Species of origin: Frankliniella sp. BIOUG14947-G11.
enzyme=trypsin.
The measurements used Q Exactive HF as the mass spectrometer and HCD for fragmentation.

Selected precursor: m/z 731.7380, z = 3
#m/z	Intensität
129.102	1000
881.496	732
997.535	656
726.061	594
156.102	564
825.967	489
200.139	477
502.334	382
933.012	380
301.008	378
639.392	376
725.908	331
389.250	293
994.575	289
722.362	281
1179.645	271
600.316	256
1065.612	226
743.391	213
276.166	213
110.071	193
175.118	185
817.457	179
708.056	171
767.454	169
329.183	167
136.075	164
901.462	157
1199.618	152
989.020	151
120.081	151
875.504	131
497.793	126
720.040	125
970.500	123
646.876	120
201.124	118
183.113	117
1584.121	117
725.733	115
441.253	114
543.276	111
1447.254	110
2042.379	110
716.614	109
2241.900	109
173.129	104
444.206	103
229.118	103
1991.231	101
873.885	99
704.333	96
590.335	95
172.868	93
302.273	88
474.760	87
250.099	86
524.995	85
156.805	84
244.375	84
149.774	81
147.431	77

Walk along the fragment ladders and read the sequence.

A neutral mass of 2192.192 Da follows from the precursor at m/z 731.7380 with charge 3+.

Here is the y series, read from the C-terminus and starting from water plus a proton (19.018):
y1 175.118: +156.100 = R
y2 276.166: +101.048 = T
y3 389.250: +113.084 = L/I
y4 502.334: +113.084 = L/I
y5 639.392: +137.058 = H
y6 767.454: +128.062 = Q
y7 881.496: +114.042 = N
y8 994.575: +113.079 = L/I
y9 1065.612: +71.037 = A
y10 1179.645: +114.033 = N
From: last y ion; to: whole peptide (MH+); difference: 1013.55 = a gap, not read here

b series from the N-terminal end, starting value H+ (1.007):
b2 200.139: +199.132 = a gap that may be A + K (this step gives no order)
b3 329.183: +129.044 = E
b4 444.206: +115.023 = D
b5 543.276: +99.070 = V
b? 743.391: +200.115 = a gap that may be L/I + S, or T + V (this step gives no order)
b? 901.462: +158.071 = a gap that may be A + S, or G + T (this step gives no order)
b? 1199.618: +298.156 = a gap, not read here

Between the cleavages of b 901.462 and y 1179.645, by the precursor mass: 113.10 = L/I

These steps get as far as [gap 199.132]EDV[gap 200.115][gap 158.071]LNALNQHLLTR, leaving the gaps open. L is written for L/I.

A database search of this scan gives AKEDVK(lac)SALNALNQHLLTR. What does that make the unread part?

- AK: calculated 199.132, observed 199.132
- K(lac): calculated 200.116, observed 200.115
- SA: calculated 158.069, observed 158.071
Total: 2192.191 Da calculated, 2192.192 Da from the precursor.

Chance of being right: 90%
Peaks accounted for: y1 = 175.12, y2 = 276.17, y3 = 389.25, y4 = 502.33, y5 = 639.39, y6 = 767.45, y7 = 881.50, y7 2+ = 441.25, y8 = 994.58, y8 2+ = 497.79, y9 = 1065.61, y10 = 1179.65, y10 2+ = 590.34, y11 2+ = 646.88, y13 2+ = 725.91, y14 2+ = 825.97, y15 2+ = 875.50, y16 2+ = 933.01, y17 2+ = 997.54, y18 3+ = 708.06, b2 = 200.14, b3 = 329.18, b4 = 444.21, b5 = 543.28, b6 = 743.39, b8 = 901.46, b11 = 1199.62, b11 2+ = 600.32, y14-NH3 2+ = 817.46, y17-NH3 2+ = 989.02, b2-NH3 = 183.11, parent-H2O 3+ = 725.73, parent-NH3 3+ = 726.06, imm. H = 110.07